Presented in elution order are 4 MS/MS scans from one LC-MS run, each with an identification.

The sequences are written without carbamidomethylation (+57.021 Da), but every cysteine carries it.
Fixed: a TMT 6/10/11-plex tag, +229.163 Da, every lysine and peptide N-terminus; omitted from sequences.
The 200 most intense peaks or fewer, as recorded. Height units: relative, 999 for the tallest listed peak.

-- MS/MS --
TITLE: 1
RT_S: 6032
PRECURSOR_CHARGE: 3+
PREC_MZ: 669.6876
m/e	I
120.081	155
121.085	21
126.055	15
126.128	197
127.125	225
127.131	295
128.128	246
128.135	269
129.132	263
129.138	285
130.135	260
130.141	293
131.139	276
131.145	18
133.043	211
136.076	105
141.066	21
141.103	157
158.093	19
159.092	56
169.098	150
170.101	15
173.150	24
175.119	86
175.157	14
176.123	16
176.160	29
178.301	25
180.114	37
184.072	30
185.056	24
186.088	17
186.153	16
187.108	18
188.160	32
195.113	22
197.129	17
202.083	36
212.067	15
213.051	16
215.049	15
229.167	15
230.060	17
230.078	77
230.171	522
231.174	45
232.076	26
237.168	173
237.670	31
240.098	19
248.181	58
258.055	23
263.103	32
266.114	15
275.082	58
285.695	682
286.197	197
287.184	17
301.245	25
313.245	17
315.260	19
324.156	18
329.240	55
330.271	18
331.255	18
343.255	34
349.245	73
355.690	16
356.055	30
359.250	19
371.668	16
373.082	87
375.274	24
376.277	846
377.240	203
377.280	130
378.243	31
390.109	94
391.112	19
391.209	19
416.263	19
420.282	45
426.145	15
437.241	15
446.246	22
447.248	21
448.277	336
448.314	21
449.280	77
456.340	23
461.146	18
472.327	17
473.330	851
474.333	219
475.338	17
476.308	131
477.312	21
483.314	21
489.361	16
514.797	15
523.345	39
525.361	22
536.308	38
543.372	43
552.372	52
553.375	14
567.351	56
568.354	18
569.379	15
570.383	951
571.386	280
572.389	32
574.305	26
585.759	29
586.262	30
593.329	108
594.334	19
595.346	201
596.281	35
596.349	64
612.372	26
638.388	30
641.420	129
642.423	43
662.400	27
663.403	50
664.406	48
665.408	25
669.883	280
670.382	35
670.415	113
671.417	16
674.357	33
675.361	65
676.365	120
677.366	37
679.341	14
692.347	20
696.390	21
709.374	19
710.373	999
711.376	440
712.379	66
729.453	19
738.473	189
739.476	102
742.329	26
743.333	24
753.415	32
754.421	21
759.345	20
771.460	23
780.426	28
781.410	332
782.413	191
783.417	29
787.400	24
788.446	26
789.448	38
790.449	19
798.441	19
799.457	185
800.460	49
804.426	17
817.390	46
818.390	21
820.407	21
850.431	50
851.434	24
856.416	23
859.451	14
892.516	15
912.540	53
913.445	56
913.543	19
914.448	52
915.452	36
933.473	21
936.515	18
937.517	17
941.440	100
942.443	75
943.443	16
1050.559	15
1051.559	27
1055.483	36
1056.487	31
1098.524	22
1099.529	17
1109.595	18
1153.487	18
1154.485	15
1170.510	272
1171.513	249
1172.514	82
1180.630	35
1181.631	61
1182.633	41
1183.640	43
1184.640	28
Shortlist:
  FAFDACNDVPAPPK (confidence 0.99)
Stretches of unproven order: none
Ions assigned:
120.08 immonium F
121.09 immonium F 13C
126.13 reporter
127.13 reporter
127.13 reporter
128.13 reporter
128.14 reporter
129.13 reporter
129.14 reporter
130.14 reporter
130.14 reporter
131.14 reporter
131.15 reporter
133.04 immonium C(cam)
141.10 int PA-CO
169.10 int PA
170.10 int PA 13C
195.11 int PP
197.13 int VP
202.08 int ND-CO
230.08 int ND
230.17 whole tag
231.17 whole tag 13C
232.08 int AC
237.17 y2²⁺
237.67 y2²⁺ 13C
263.10 int FD
275.08 int CN
285.70 y3²⁺
286.20 y3²⁺ 13C
349.25 a1
359.25 y1-NH3
376.28 y1
377.24 b1
377.28 y1 13C
378.24 b1 13C
390.11 int CND
391.11 int CND 13C
420.28 a2
448.28 b2
449.28 b2 13C
461.15 int DACN
473.33 y2
474.33 y2 13C
475.34 y2 13C2
552.37 y3-H2O
553.38 y3-H2O 13C
567.35 a3
568.35 a3 13C
570.38 y3
571.39 y3 13C
572.39 y3 13C2
595.35 b3
596.35 b3 13C
641.42 y4
642.42 y4 13C
710.37 b4
711.38 b4 13C
712.38 b4 13C2
738.47 y5
739.48 y5 13C
753.42 a5
754.42 a5 13C
781.41 b5
782.41 b5 13C
783.42 b5 13C2
913.45 a6
914.45 a6 13C
915.45 a6 13C2
941.44 b6
942.44 b6 13C
943.44 b6 13C2
1055.48 b7
1056.49 b7 13C
1153.49 b8-NH3
1154.49 b8-NH3 13C
1170.51 b8
1171.51 b8 13C
1172.51 b8 13C2
Looks chimeric with: VFPPEIVEQM[Oxidation]GCK, 3+, precursor 670.03. Ions: b2 476.31, y2 536.31, y3 593.33, b4 670.42, b5 799.46, b6 912.54

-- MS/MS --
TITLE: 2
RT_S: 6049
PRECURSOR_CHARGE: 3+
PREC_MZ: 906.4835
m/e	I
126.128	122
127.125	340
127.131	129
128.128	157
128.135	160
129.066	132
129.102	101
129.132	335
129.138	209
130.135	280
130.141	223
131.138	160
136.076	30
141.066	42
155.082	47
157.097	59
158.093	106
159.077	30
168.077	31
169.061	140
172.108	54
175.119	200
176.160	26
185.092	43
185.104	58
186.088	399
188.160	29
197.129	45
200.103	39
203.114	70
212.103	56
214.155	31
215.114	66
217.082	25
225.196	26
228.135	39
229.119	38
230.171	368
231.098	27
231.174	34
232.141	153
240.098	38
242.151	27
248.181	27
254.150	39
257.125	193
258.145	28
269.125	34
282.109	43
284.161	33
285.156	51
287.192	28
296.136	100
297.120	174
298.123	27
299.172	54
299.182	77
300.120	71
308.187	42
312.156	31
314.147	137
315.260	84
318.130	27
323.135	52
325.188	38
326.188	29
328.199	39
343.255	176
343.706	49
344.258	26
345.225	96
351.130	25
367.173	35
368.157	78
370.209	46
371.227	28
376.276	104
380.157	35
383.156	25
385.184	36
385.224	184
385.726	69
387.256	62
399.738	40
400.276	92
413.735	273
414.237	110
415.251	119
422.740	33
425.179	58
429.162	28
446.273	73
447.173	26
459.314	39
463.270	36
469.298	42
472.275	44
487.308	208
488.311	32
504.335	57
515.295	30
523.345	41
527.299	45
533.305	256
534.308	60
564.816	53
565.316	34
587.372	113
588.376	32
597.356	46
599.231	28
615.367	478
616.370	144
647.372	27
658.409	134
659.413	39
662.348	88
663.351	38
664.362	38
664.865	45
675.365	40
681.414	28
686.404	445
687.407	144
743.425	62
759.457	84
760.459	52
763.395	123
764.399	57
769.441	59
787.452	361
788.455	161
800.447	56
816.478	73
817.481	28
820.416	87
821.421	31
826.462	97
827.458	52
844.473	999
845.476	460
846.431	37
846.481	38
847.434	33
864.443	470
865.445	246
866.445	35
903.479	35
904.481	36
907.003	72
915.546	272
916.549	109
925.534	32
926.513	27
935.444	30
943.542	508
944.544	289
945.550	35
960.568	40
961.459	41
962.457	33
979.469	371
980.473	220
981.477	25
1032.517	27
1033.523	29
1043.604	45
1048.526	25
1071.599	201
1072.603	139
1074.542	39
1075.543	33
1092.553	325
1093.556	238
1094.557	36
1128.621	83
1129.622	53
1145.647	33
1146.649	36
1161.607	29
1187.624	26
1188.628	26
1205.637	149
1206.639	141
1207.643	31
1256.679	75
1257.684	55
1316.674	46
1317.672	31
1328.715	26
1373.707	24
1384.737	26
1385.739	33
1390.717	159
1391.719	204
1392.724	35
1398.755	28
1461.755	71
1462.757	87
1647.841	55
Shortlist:
  LGSQATGVQGQAGQLLDTTESTLGR (confidence 0.99)
From protein: Laminin subunit alpha-5 (Lama5, Q61001); Species: Mus musculus; Stretches of unproven order: none
Ions assigned:
126.13 reporter
127.13 reporter
127.13 reporter
128.13 reporter
128.14 reporter
129.07 int AG
129.10 int GV-CO
129.13 reporter
129.14 reporter
130.14 reporter
130.14 reporter
131.14 reporter
141.07 int TG-H2O
157.10 int GV
158.09 y1-NH3
159.08 int TG
172.11 int QA-CO
175.12 y1
186.09 int QG
200.10 int QA
214.16 int QL-CO
215.11 y2-NH3
217.08 int DT
228.14 int VQ
229.12 int LD
230.17 whole tag
231.10 int TE
231.17 whole tag 13C
232.14 y2
242.15 int QL
257.13 int GQA
258.15 int TGV
285.16 int GVQ
299.17 int GQL
300.12 int DTT-H2O
314.15 int QGQ
315.26 a1
318.13 int DTT
328.20 y3-NH3
343.26 b1
344.26 b1 13C
345.23 y3
370.21 int AGQL
385.18 int QGQA
400.28 b2
446.27 y4
447.17 int DTTE
459.31 a3
469.30 b3-H2O
487.31 b3
488.31 b3 13C
515.30 y5-H2O
533.31 y5
534.31 y5 13C
587.37 a4
588.38 a4 13C
597.36 b4-H2O
615.37 b4
616.37 b4 13C
658.41 a5
659.41 a5 13C
662.35 y6
663.35 y6 13C
686.40 b5
687.41 b5 13C
759.46 a6
760.46 a6 13C
763.40 y7
764.40 y7 13C
769.44 b6-H2O
787.45 b6
788.46 b6 13C
816.48 a7
817.48 a7 13C
826.46 b7-H2O
844.47 b7
845.48 b7 13C
846.43 y8-H2O
846.48 b7 13C2
847.43 y8-H2O 13C
864.44 y8
865.45 y8 13C
866.45 y8 13C2
915.55 a8
916.55 a8 13C
925.53 b8-H2O
926.51 b8-NH3
943.54 b8
944.54 b8 13C
945.55 b8 13C2
961.46 y9-H2O
962.46 y9-H2O 13C
979.47 y9
980.47 y9 13C
981.48 y9 13C2
1043.60 a9
1071.60 b9
1072.60 b9 13C
1074.54 y10-H2O
1075.54 y10-H2O 13C
1092.55 y10
1093.56 y10 13C
1094.56 y10 13C2
1128.62 b10
1129.62 b10 13C
1187.62 y11-H2O
1188.63 y11-H2O 13C
1205.64 y11
1206.64 y11 13C
1207.64 y11 13C2
1256.68 b11
1257.68 b11 13C
1316.67 y12-NH3
1317.67 y12-NH3 13C
1384.74 b13
1385.74 b13 13C
1390.72 y13
1391.72 y13 13C
1392.72 y13 13C2
1461.76 y14
1462.76 y14 13C

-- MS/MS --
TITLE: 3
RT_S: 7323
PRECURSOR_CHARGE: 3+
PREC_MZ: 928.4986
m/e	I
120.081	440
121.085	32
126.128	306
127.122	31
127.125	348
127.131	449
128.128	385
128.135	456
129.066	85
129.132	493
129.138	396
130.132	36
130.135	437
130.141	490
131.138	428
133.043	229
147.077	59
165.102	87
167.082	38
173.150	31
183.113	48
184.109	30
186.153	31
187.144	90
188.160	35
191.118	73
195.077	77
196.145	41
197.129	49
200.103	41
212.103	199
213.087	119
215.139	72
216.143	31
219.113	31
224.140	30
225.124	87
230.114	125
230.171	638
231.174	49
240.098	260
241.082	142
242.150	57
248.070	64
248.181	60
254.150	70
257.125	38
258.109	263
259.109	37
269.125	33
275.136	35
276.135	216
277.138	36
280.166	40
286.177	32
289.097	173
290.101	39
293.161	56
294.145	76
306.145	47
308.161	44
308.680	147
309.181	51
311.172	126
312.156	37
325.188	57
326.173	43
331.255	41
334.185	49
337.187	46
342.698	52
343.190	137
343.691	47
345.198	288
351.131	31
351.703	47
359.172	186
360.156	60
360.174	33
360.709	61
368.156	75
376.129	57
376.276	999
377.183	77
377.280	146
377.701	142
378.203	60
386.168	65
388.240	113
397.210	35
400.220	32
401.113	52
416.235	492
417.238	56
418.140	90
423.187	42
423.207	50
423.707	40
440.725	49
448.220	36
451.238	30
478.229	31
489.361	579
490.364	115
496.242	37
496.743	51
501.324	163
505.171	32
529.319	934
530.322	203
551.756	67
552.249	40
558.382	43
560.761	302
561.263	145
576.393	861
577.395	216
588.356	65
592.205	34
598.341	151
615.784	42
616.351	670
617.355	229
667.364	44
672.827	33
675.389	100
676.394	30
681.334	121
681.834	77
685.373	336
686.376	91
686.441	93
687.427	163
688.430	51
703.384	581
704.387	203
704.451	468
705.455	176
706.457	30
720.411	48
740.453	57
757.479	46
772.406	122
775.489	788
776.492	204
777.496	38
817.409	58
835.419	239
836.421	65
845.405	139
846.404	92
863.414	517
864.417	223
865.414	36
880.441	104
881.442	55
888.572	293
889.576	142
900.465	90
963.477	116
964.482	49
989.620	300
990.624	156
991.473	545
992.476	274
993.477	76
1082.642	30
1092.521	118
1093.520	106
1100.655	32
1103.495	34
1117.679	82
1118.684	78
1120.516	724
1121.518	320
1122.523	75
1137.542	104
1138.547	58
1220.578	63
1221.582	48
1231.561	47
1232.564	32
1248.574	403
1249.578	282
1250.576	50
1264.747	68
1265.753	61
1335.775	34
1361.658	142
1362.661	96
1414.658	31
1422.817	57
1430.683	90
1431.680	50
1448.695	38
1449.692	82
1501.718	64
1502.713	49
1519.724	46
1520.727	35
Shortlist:
  DALSSCQEQLSAFQTLAQSLK (confidence 0.99)
From protein: Dystonin (Dst, Q91ZU6); Species: Mus musculus; Stretches of unproven order: none
Ions assigned:
120.08 immonium F
121.09 immonium F 13C
126.13 reporter
127.12 reporter
127.13 reporter
127.13 reporter
128.13 reporter
128.14 reporter
129.13 reporter
129.14 reporter
130.13 reporter
130.14 reporter
130.14 reporter
131.14 reporter
133.04 immonium C(cam)
187.14 int TL-CO
191.12 int AF-CO
197.13 int TL-H2O
200.10 int AQ
212.10 int QT-H2O
215.14 int TL
219.11 int AF
230.11 int QT
230.17 whole tag
231.17 whole tag 13C
240.10 int QE-H2O
242.15 int QL
248.07 int SC
258.11 int QE
276.14 int FQ
277.14 int FQ 13C
286.18 int TLA
289.10 int CQ
290.10 int CQ 13C
306.15 int SAF
345.20 b1
359.17 int FQT-H2O
360.17 int FQT-H2O 13C
368.16 int QEQ-H2O
376.13 int SCQ
376.28 y1
377.18 int FQT
377.28 y1 13C
386.17 int QEQ
400.22 int QLSA
416.24 b2
417.24 b2 13C
418.14 int CQE
448.22 int AFQT
489.36 y2
490.36 y2 13C
501.32 a3
505.17 int SCQE
529.32 b3
530.32 b3 13C
558.38 y3-H2O
576.39 y3
577.40 y3 13C
588.36 a4
598.34 b4-H2O
616.35 b4
617.36 b4 13C
675.39 a5
676.39 a5 13C
685.37 b5-H2O
686.38 b5-H2O 13C
686.44 y4-H2O
687.43 y4-NH3
688.43 y4-NH3 13C
703.38 b5
704.39 b5 13C
704.45 y4
705.46 y4 13C
706.46 y4 13C2
757.48 y5-H2O
775.49 y5
776.49 y5 13C
777.50 y5 13C2
835.42 a6
836.42 a6 13C
845.41 b6-H2O
846.40 b6-H2O 13C
863.41 b6
864.42 b6 13C
865.41 b6 13C2
888.57 y6
889.58 y6 13C
963.48 a7
964.48 a7 13C
989.62 y7
990.62 y7 13C
991.47 b7
992.48 b7 13C
993.48 b7 13C2
1092.52 a8
1093.52 a8 13C
1100.66 y8-NH3
1103.50 b8-NH3
1117.68 y8
1118.68 y8 13C
1120.52 b8
1121.52 b8 13C
1122.52 b8 13C2
1220.58 a9
1221.58 a9 13C
1248.57 b9
1249.58 b9 13C
1250.58 b9 13C2
1264.75 y9
1265.75 y9 13C
1335.78 y10
1361.66 b10
1362.66 b10 13C
1422.82 y11
1430.68 b11-H2O
1431.68 b11-H2O 13C
1448.70 b11
1501.72 b12-H2O
1502.71 b12-H2O 13C
1519.72 b12
1520.73 b12 13C

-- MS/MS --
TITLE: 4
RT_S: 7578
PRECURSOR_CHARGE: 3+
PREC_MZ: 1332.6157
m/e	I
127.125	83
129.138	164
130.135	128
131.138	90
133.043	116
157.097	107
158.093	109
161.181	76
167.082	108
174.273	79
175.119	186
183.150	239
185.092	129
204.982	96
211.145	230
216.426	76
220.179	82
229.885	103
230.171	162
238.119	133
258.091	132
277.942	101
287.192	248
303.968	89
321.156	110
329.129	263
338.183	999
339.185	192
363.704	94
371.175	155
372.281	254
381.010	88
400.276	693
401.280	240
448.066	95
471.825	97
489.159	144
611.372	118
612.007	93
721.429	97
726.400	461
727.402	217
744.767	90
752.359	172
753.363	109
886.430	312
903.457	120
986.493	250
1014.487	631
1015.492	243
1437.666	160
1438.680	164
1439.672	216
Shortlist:
  GLPNDCQPCACPLISPSNNFSPSCVLEGLEDYR (confidence 0.90)
From protein: Laminin subunit alpha-2 (Lama2, Q60675); Species: Mus musculus; Stretches of unproven order: P3-N4, P8-S21, P22-E27, G28-D31
Ions assigned:
127.13 reporter
129.14 reporter
130.14 reporter
131.14 reporter
133.04 immonium C(cam)
157.10 int SP-CO
158.09 y1-NH3
167.08 int SP-H2O
175.12 y1
183.15 int LP-CO
185.09 int SP
211.15 int LP
230.17 whole tag
258.09 int PC
287.19 b1
321.16 y2-NH3
329.13 int PCA
338.18 y2
339.19 y2 13C
371.18 int CPL
372.28 a2
400.28 b2
401.28 b2 13C
489.16 int PCAC
611.37 b4
726.40 b5
727.40 b5 13C
752.36 y6
753.36 y6 13C
886.43 b6
986.49 a7
1014.49 b7
1015.49 b7 13C
1437.67 y12
1438.68 y12 13C
1439.67 y12 13C2

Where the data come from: Organism(s): Mus musculus. Experimental condition: material: spinal cord, Triton X-100 insoluble fraction; extract: 0.5% Triton X-100 insoluble fraction. For digestion, trypsin was used. The instrument was Orbitrap Fusion Lumos.